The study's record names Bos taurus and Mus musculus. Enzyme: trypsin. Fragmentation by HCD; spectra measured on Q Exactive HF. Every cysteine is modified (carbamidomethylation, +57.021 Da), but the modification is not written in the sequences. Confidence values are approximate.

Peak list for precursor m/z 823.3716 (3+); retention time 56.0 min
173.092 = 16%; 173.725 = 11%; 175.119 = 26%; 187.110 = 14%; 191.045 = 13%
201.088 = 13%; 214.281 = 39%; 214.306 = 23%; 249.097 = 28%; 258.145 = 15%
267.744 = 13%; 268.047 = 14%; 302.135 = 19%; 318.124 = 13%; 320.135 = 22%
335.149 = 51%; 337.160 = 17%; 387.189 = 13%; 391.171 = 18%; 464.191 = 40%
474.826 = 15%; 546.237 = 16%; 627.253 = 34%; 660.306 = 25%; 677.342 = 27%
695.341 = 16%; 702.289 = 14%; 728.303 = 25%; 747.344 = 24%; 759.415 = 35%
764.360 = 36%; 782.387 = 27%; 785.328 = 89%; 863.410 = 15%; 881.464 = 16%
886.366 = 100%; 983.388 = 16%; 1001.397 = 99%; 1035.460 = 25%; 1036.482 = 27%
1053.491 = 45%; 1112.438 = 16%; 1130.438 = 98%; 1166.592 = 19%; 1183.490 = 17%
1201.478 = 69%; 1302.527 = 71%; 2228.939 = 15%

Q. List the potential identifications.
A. QHAASSLSVDGLTAEDTGTYECR [99%]

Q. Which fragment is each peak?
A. 173.092: TA internal | 175.119: y1 | 201.088: AE internal | 249.097: b2-NH3 | 302.135: SVD internal | 318.124: y2-NH3 | 320.135: b3-NH3 | 335.149: y2 | 337.160: b3 | 387.189: DGLT internal | 391.171: b4-NH3 | 464.191: y3 | 627.253: y4 | 677.342: b7-H2O | 695.341: b7 | 728.303: y5 | 764.360: b8-H2O | 782.387: b8 | 785.328: y6 | 881.464: b9 | 886.366: y7 | 983.388: y8-H2O | 1001.397: y8 | 1036.482: b11-NH3 | 1053.491: b11 | 1112.438: y9-H2O | 1130.438: y9 | 1166.592: b12 | 1183.490: y10-H2O | 1201.478: y10 | 1302.527: y11

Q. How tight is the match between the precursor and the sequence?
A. By calculation the m/z is 823.3713, which means an error of +0.3 ppm.

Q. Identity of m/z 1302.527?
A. That peak, m/z 1302.527, is y11: the last 11 residues (TAEDTGTYECR), charge 1+.

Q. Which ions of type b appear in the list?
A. b3, b7, b8, b9, b11 and b12.

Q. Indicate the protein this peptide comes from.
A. Basigin (Bsg, P18572, Mus musculus), residues 87 to 109.